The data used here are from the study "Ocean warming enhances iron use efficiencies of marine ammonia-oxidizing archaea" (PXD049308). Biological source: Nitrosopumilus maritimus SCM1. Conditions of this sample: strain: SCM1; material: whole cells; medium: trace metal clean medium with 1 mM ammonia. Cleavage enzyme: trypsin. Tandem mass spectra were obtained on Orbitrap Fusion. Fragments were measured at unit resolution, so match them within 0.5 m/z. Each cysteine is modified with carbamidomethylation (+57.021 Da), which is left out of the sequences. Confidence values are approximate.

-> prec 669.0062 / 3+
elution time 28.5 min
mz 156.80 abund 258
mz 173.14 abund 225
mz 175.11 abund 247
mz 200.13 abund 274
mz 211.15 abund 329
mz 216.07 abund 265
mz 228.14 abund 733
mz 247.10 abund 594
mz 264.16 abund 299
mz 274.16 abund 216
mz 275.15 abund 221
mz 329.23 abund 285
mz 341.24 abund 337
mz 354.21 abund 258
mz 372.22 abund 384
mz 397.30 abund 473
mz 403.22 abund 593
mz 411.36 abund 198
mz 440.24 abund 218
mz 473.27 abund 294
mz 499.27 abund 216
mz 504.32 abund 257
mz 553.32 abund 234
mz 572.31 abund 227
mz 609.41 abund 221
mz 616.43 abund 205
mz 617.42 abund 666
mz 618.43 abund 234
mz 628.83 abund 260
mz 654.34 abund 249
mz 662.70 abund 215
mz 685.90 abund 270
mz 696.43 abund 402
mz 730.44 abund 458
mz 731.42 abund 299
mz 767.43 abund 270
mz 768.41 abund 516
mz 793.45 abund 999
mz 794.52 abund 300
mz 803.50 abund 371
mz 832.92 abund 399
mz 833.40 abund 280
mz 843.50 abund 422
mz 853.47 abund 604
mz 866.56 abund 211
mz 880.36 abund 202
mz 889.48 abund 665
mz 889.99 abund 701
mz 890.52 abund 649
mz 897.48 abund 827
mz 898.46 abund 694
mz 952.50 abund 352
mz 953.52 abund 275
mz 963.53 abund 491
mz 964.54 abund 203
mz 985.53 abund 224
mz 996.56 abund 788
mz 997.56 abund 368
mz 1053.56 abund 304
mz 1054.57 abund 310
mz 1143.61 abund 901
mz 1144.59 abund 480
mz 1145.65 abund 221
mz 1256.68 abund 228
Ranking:
1. SHNITTAQVYSSVIEAER, probability 99%
Molecular formula: C85H137N25O31
Calculated monoisotopic mass: 2003.9912 Da
Mass error: +2.8 ppm
Cleavages seen: 9 of 17
Measured neutral mass: 2003.997 Da
Ions assigned: y1 = 175.11 | y4 = 504.32 | b5 = 553.32 | y5 = 617.42 | y5 M+1 = 618.43 | b6 = 654.34 | b13-H2O++ = 685.90 | y7 = 803.50 | b8 = 853.47 | y8 = 890.52 | b9 = 952.50 | b9 M+1 = 953.52 | y9 = 1053.56